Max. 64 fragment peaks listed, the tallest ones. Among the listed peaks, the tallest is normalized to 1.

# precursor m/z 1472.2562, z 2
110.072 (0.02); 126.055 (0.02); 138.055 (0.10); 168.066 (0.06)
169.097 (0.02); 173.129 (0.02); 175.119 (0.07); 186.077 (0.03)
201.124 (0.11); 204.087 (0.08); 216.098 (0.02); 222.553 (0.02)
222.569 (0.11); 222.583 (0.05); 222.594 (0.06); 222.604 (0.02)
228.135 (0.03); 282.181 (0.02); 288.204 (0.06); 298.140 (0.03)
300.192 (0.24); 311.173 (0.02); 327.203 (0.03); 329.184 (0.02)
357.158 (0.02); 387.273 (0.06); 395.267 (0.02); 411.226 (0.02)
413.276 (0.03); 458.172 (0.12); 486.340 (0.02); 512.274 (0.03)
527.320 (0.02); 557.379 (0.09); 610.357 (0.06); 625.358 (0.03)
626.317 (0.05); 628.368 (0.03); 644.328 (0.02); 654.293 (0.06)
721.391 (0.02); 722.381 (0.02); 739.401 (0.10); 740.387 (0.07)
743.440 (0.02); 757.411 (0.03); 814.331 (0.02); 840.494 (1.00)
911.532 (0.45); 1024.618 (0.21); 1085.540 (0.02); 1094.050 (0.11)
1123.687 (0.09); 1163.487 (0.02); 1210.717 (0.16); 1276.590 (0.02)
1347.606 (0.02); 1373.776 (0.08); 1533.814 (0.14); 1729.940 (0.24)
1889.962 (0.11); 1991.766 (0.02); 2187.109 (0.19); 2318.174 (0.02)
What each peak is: 175.119: y(1)+ | 288.204: y(2)+ | 387.273: y(3)+ | 486.340: y(4)+ | 557.379: y(5)+ | 743.440: y(7)+ | 840.494: y(8)+ | 911.532: y(9)+ | 1024.618: y(10)+ | 1123.687: y(11)+ | 1210.717: y(12)+ | 1373.776: y(13)+ | 1533.814: y(14)+ | 1729.940: y(16)+ | 1889.962: y(17)+ | 2187.109: y(20)+ | 1094.050: y(20)++ | 201.124: b(2)+ | 300.192: b(3)+ | 413.276: b(4)+ | 527.320: b(5)+ | 628.368: b(6)+ | 757.411: b(7)+ | 1085.540: y(20)-NH3++ | 282.181: b(3)-H2O+ | 395.267: b(4)-H2O+ | 610.357: b(6)-H2O+ | 739.401: b(7)-H2O+ | 740.387: b(7)-NH3+ | 173.129: a(2)+ | 169.097: internal PA | 216.098: internal NT | 228.135: internal LN | 298.140: internal EPA | 311.173: internal LNT-H2O | 327.203: internal VLN | 329.184: internal LNT | 357.158: internal C[+57.0215]PV | 458.172: internal PAEC[+57.0215] | 654.293: internal PAEC[+57.0215]PV
First choice: SLVLNTEPAEC[+57.0215]PVC[+57.0215]YSVLAPGEAVVLR
Reliability: 0.99
Modified residues: carbamidomethylation on C11 and carbamidomethylation on C14; Chemical formula: C129H211N33O41S2; Mass error: +3.3 ppm; Share of listed intensity explained: 83%; From protein: RanBP-type and C3HC4-type zinc finger-containing protein 1 (RBCK1, Q9BYM8); Position in protein: 272-298; Species: Homo sapiens; Residues the ladder does not order: S1-L2, P8-E10, P12-V13, G21-E22

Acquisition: The analysed material came from Homo sapiens. Sample conditions: material: kidney tissue; method: LC-MS/MS, Q Exactive HF. Cleavage enzyme: trypsin. Ion dissociation was performed by HCD.